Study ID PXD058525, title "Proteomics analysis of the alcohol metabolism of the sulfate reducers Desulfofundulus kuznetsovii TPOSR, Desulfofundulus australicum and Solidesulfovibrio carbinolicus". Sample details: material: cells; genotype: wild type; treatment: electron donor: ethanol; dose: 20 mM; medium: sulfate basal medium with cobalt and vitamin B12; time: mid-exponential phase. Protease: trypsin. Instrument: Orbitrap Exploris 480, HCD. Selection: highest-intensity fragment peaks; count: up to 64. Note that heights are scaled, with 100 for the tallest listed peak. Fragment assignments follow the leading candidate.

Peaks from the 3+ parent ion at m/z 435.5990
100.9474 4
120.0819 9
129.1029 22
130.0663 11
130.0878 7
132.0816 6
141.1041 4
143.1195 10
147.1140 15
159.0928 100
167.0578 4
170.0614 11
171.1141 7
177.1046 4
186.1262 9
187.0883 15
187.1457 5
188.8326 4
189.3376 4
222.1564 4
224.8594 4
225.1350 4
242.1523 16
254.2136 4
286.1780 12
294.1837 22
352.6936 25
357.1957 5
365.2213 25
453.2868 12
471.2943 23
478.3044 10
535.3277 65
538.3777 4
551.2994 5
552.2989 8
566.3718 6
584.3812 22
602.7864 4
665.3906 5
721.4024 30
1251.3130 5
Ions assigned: {"120.0819": "immonium F", "129.1029": "y1-H2O", "130.0878": "y1-NH3", "143.1195": "internal GL-CO", "147.1140": "y1", "159.0928": "immonium W", "171.1141": "internal GL", "186.1262": "b2", "242.1523": "internal GLA", "286.1780": "internal TLA", "294.1837": "y2", "352.6936": "y6-NH3²⁺", "357.1957": "internal LWG", "365.2213": "y3", "453.2868": "b5-H2O", "471.2943": "b5", "478.3044": "y4", "535.3277": "y5", "566.3718": "b6-H2O", "584.3812": "b6", "721.4024": "y6"}
Proposed sequence: GKTLALWGLAFK, probability 99%
Molecular formula: C64H101N15O14 | Intensity explained: 79% | Cleavages seen: 8 of 11 | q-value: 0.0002 | Measured neutral mass: 1303.775 Da